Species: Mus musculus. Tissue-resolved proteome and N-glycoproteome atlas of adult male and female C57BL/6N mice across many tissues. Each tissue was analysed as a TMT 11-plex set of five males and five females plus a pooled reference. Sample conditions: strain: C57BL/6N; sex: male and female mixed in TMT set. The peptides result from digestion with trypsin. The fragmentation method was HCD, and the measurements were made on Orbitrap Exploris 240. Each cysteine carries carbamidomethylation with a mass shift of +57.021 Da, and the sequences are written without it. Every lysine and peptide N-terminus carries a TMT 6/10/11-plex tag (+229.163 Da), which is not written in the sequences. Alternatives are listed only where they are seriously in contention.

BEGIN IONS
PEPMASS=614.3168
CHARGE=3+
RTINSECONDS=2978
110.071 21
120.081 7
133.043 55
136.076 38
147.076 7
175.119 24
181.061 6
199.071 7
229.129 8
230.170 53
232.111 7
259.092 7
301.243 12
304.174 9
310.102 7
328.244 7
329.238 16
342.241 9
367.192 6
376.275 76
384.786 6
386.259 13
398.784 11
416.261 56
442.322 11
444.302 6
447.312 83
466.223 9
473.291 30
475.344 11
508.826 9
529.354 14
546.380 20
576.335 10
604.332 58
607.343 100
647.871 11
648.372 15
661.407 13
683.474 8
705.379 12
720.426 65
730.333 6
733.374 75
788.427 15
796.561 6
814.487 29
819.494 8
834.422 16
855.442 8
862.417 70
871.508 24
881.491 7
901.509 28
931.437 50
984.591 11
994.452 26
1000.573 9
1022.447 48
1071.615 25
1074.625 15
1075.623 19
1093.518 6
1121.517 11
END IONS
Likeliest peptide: GVSMEECVLCAK (98%)
Mods: only the fixed ones | Molecular formula: C71[13C]8H135N17[15N]2O24S3 | Cleavages seen: 10 of 11 | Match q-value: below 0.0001 | Protein: Formimidoyltransferase-cyclodeaminase (Ftcd, Q91XD4) | Residues: 98-109
Identified fragments:
mz,ion
133.043,Imm-C(cam)
230.170,cleaved tag
259.092,EE internal
304.174,y3 2+
376.275,y1
386.259,b2
447.312,y2
473.291,b3
576.335,a4
604.332,b4
607.343,y3
705.379,a5
720.426,y4
733.374,b5
819.494,y5
834.422,a6
862.417,b6
994.452,a7
1022.447,b7
1093.518,a8
1121.517,b8
Further peaks fit a co-eluting peptide: RVVVLYGYDAVK (3+, m/z 614.04): y2 475.344, y3 546.380, y4 661.407, b4 683.474, b5 796.561, y6 881.491